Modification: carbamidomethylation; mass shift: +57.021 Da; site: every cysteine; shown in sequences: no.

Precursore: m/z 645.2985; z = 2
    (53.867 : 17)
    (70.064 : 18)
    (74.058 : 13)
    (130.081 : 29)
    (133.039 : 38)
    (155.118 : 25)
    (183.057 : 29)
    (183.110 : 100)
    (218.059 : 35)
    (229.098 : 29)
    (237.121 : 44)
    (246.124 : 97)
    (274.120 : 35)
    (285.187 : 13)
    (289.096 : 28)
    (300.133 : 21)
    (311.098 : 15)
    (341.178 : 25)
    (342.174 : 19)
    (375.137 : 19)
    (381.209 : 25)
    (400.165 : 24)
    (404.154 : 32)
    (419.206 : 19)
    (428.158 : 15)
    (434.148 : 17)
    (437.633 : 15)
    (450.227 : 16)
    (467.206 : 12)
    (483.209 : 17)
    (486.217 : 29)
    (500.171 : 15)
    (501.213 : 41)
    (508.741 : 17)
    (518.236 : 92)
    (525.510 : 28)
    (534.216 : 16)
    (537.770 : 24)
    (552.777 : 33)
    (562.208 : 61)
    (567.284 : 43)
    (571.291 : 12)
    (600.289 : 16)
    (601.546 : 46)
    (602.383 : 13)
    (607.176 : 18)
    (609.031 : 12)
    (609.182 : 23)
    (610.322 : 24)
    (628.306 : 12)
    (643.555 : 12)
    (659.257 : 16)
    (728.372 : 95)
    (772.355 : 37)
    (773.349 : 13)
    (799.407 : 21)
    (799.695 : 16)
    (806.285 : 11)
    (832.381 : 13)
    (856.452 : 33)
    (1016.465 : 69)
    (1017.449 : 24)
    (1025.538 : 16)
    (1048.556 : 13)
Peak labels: y4 = 518.236 | y6 +PL = 728.372 | y7 +A = 799.407 | y9 +CG = 1016.465 | y9++ = 508.741 | b2 +CL = 274.120 | b3 +C = 434.148 | b5 +GA = 562.208 | b6 +P = 659.257 | b7 +L = 772.355 | y3-NH3 = 404.154 | y4-NH3 = 501.213 | a2 = 246.124 | a5 = 534.216 | internal CGA = 289.096 | immonium P = 70.064
Proposed sequence: CLCGAPLPNCK
Estimated confidence: 99%
Alternatives: n/a
Modifications: only the fixed ones
Error: +7.6 ppm
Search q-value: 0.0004
Precursor neutral mass: 1288.582 Da

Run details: The sample comes from Morus alba. Sample details: material: suspension culture cells; extract: total protein, phenol extraction, tryptic digest. The proteins had been digested by trypsin. Which instrument and fragmentation? 6550 iFunnel Q-TOF LC/MS and CID.